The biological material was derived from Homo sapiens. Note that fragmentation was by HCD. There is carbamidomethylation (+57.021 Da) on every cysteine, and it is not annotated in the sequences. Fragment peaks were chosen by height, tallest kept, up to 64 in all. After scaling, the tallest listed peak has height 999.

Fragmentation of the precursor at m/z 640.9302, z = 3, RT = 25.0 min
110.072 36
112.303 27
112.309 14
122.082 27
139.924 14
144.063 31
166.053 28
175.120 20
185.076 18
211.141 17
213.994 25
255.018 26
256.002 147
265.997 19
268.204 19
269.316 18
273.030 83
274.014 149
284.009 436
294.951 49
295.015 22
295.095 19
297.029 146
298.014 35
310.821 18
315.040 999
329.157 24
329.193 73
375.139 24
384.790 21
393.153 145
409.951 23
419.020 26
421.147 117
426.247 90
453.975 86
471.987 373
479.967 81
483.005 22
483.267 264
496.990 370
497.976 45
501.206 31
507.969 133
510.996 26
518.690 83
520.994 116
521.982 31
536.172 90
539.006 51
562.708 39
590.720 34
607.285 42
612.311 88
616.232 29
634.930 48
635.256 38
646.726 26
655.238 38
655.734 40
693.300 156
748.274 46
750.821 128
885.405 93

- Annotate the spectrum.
  110.072 H immonium | 175.120 y1+ | 329.157 GDR internal | 329.193 y3+ | 393.153 a4+ | 421.147 b4+ | 426.247 y4+ | 483.267 y5+ | 518.690 b10++ | 536.172 b5+ | 590.720 b12++ | 607.285 y12++ | 612.311 y6+ | 634.930 precursor-H2O+++ | 635.256 precursor-NH3+++ | 646.726 b13-NH3++ | 655.238 b13++ | 655.734 b13++ isotope | 693.300 y14++ | 748.274 b15++ | 750.821 y15++ | 885.405 y9+

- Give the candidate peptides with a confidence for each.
  (pyro)-QDGHDGDRGDSGEEGPPGR (prob. 99%)

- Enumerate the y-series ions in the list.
  y1, y3, y4, y5, y6, y9, y12, y14 and y15.

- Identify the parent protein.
  Complement C1q tumor necrosis factor-related protein 2 (C1QTNF2, Q9BXJ5), residues 68 to 86.

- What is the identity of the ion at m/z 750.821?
  The ion y15++ accounts for m/z 750.821: the last 15 residues (DGDRGDSGEEGPPGR), charge 2+.

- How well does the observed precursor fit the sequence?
  Compared with the calculated m/z (640.9283), the error amounts to +3.0 ppm.